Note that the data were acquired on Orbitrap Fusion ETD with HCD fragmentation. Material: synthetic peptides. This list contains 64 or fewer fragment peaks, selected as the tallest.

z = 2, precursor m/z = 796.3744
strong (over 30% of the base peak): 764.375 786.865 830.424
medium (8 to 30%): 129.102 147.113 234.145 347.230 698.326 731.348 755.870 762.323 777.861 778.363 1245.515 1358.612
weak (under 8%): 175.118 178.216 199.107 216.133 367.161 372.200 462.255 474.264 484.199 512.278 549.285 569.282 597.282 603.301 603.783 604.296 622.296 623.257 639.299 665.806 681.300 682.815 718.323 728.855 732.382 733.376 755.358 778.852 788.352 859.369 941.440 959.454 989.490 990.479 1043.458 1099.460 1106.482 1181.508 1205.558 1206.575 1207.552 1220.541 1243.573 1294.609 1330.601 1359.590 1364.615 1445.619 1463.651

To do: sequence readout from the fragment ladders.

With m/z 796.3744 and charge 2+, the precursor has a neutral mass of 1590.734 Da.

y-ion series, C-terminus onward, starting at 19.018 (water plus a proton):
y1 147.113: +128.095 = K
y2 234.145: +87.032 = S
y3 347.230: +113.085 = L/I
y4 462.255: +115.025 = D
y5 549.285: +87.030 = S
y7 733.376: +184.091 = a gap that fits P + S (order open)
y8 830.424: +97.048 = P
y9 959.454: +129.030 = E
y10 1106.482: +147.028 = M(+15.99)
y11 1220.541: +114.059 = N
y13 1463.651: +243.110 = a gap that fits D + K, or G + W (order open)
Subtracting the last y ion from MH+: 128.09 = K

Reading the b ions from the N-terminus, with a proton (1.007) as the start:
b? 372.200: +371.193 = a stretch that the mass alone does not identify
b? 762.323: +390.123 = a stretch that the mass alone does not identify
b? 859.369: +97.046 = P
b? 1043.458: +184.089 = a gap that fits P + S (order open)
b? 1245.515: +202.057 = a gap that fits D + S (order open)
b? 1358.612: +113.097 = L/I
Subtracting water and the last b ion from MH+: 215.12 = a gap that fits K + S (order open)

The steps fix K[243.110]NM[Oxidation]EP[184.089]SDLSK, where a mass stands for residues that they leave open. L is written for L/I.

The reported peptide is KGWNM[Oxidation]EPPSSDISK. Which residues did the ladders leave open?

GW weighs 243.101, for the gap of 243.110.
PS weighs 184.085, for the gap of 184.089.
The peptide's calculated mass is 1590.735 Da.

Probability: 0.99
Assignments: 129.102 [y1-H2O], 147.113 [y1], 216.133 [y2-H2O], 234.145 [y2], 347.230 [y3], 372.200 [b3], 462.255 [y4], 484.199 [internal-PPSSD], 549.285 [y5], 569.282 [b5-CH4SO], 597.282 [internal-PPSSDI], 623.257 [b11++], 698.326 [b6-CH4SO], 733.376 [y7], 762.323 [b6], 764.375 [precursor-CH4SO++], 830.424 [y8], 859.369 [b7], 941.440 [y9-H2O], 959.454 [y9], 1043.458 [b9], 1106.482 [y10], 1181.508 [b11-CH4SO], 1220.541 [y11], 1245.515 [b11], 1294.609 [b12-CH4SO], 1330.601 [a12], 1358.612 [b12], 1445.619 [b13], 1463.651 [y13]
Probable co-eluting peptide: EPSASEEEKELGER, charge 2, m/z 795.37; its peaks: 175.118 [y1], 474.264 [y4], 603.301 [y5], 989.490 [y8], 1205.558 [y10]